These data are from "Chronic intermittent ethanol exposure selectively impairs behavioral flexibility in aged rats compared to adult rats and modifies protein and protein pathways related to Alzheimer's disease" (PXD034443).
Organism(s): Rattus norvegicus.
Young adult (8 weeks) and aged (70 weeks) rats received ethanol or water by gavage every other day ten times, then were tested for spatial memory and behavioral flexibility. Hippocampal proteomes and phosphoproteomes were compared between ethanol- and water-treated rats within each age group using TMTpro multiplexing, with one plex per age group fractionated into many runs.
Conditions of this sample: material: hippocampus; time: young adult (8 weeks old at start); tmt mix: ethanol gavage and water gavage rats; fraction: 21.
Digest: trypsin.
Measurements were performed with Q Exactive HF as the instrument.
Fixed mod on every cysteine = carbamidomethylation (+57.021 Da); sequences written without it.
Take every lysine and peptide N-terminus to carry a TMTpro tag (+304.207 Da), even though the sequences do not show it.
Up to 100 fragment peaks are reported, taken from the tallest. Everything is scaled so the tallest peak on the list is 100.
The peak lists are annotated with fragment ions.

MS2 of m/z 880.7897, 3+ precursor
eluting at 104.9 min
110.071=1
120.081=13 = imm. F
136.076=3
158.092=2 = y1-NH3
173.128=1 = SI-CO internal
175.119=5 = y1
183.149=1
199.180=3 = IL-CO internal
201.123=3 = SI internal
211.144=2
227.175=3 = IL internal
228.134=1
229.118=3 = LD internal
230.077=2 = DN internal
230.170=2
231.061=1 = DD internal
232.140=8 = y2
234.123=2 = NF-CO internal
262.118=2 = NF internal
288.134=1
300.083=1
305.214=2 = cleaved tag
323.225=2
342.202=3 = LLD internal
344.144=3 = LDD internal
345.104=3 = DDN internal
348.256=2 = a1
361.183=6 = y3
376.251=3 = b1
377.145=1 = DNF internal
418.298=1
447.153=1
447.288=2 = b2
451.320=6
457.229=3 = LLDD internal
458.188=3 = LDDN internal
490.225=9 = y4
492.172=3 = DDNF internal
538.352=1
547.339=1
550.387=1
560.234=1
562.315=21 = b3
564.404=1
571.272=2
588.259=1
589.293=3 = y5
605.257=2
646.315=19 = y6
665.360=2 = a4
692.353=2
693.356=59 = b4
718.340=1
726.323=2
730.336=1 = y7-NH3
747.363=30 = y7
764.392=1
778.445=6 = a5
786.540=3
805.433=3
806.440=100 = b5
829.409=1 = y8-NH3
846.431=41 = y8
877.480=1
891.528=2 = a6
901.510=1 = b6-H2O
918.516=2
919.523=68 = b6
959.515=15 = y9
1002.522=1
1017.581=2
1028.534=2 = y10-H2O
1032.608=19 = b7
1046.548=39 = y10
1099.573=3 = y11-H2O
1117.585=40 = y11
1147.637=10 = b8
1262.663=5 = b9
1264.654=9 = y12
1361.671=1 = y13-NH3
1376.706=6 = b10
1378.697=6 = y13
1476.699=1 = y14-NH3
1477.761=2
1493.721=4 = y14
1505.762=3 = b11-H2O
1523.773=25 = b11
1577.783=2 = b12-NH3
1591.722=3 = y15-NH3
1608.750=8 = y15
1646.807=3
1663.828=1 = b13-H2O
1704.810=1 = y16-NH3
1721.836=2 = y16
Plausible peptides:
1) AADMILLDDNFASIVTGVEEGR	0.99
Theoretical neutral mass: 2639.3437 Da | Precursor mass error: +1.3 ppm | Share of listed intensity explained: 92% | Cleavages seen: 21 of 21 | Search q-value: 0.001 | Precursor neutral mass: 2639.347 Da | Order taken from the database: none